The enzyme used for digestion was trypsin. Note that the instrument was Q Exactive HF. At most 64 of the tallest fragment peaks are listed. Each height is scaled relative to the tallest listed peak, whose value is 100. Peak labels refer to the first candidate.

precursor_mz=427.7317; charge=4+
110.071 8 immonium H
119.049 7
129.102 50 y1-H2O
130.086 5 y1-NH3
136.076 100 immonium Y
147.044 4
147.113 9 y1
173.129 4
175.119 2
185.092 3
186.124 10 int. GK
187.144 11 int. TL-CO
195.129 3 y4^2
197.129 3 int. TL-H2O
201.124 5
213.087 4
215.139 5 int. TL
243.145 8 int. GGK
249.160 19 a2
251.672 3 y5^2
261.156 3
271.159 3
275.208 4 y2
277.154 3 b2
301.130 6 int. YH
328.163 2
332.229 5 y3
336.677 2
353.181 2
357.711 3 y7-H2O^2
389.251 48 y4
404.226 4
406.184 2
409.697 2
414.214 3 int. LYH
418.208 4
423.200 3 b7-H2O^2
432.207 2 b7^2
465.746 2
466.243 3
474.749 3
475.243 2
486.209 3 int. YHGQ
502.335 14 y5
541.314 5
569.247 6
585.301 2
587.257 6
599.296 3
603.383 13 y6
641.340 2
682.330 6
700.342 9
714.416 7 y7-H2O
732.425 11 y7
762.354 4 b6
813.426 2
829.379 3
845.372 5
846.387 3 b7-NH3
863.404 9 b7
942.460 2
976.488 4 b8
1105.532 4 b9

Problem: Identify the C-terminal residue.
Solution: The residue is lysine (K).

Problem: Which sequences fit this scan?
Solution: YLYHGQTLETLGGKK
Confidence in the match: 0.99
Alternatives: -

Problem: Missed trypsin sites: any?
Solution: Missed cleavages: 1; C-terminal to K14.

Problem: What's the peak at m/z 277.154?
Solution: m/z 277.154 is labelled b2, which refers to the first 2 residues (YL), charge 1+.

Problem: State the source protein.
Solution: Transforming growth factor-beta-induced protein ig-h3 (TGFBI, Q15582), residues 448 to 462.